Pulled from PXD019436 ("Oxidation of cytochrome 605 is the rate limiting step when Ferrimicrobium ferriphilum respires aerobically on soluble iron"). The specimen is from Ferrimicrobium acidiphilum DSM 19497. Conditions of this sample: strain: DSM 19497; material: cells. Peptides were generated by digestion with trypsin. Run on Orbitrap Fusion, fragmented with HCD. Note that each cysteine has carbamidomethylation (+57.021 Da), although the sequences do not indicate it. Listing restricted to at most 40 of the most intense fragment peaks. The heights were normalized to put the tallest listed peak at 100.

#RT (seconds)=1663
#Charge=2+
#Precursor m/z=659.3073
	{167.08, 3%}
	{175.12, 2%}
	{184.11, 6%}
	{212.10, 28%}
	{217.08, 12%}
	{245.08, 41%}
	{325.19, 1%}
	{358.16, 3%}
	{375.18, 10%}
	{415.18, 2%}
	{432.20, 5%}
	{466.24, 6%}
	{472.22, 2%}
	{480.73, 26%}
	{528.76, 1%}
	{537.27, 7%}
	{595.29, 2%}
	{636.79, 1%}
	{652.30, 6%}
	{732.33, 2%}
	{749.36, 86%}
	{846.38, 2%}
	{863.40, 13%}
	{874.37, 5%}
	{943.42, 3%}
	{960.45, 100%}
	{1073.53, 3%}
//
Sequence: DELPNPGEYQR
Match confidence: 99%
Next best: none
Calculated monoisotopic mass: 1316.5997 Da | Matched intensity: 96% | Backbone bonds with an ion: 8 of 10 | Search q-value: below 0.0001 | Protein: Peptidyl-prolyl cis-trans isomerase (ppiB, A0A0D8FWD5) | Residues: 107-117
Peak identities: y1 (175.12), int. PN-CO (184.11), int. PN (212.10), a2 (217.08), b2 (245.08), int. LPN (325.19), b3 (358.16), y6(2+) (375.18), y7(2+) (432.20), y3 (466.24), y8-NH3(2+) (472.22), y8(2+) (480.73), y9-NH3(2+) (528.76), y9(2+) (537.27), y4 (595.29), y5 (652.30), y6-NH3 (732.33), y6 (749.36), y7-NH3 (846.38), y7 (863.40), y8 (960.45), y9 (1073.53)